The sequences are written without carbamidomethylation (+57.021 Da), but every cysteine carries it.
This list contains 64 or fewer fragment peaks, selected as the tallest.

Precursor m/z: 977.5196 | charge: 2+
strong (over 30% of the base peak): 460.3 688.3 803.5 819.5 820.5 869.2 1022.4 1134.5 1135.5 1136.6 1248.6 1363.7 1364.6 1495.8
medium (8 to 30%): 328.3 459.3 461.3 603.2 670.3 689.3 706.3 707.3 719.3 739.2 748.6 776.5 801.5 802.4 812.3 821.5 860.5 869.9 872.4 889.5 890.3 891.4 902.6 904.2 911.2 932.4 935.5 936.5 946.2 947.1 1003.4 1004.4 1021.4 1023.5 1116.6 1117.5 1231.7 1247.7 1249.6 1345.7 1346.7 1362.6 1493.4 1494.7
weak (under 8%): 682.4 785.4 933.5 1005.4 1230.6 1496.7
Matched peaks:
460.3  y3
719.3  y6
820.5  y7
935.5  y8
1022.4  y9
1135.5  y10
1248.6  y11
1363.7  y12
682.4  y12 2+
1495.8  y13
748.6  y13 2+
869.2  y15 2+
706.3  b6
819.5  b7
932.4  b8
1134.5  b10
1494.7  b14
902.6  b16 2+
1230.6  y11-H2O
1345.7  y12-H2O
688.3  b6-H2O
801.5  b7-H2O
1116.6  b10-H2O
1362.6  b13-NH3
459.3  b4 or y8-H2O 2+
802.4  b7-NH3 or y7-H2O
1117.5  b10-NH3 or y10-H2O
461.3  y3 isotope
707.3  b6 isotope
821.5  y7 isotope
933.5  b8 isotope
936.5  y8 isotope
1023.5  y9 isotope
1136.6  y10 isotope
1249.6  y11 isotope
1346.7  y12-H2O isotope
1364.6  y12 isotope
1496.7  y13 isotope
Peptide candidates:
#1 TDLEK(+4)DIISDTSGDFR(+6)K(+4), probability 0.99
Modifications: a SILAC label on K5, a heavy SILAC label on R16 and a SILAC label on K17 | Chemical formula: C76[13C]6H126[2H]8N22O32 | Calculated mass: 1953.0238 Da | Error: +0.4 ppm | Matched intensity: 75% | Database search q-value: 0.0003 | Stretches of unproven order: T1-D2, L3-E4, S12-D14, F15-R16

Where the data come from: Biological source: Homo sapiens. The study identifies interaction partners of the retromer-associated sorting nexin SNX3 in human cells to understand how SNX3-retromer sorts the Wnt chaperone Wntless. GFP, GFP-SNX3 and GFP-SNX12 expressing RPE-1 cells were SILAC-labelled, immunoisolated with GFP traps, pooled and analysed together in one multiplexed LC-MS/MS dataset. Sample details: strain: RPE-1; material: cell lysate; extract: GFP nanotrap immunoprecipitation; silac channels: GFP (light), GFP-SNX3 (medium), GFP-SNX12 (heavy). Peptides were generated by digestion with trypsin. The spectra come from LTQ Orbitrap Velos, and fragmentation was by CID. Fragment tolerance: 0.5 m/z.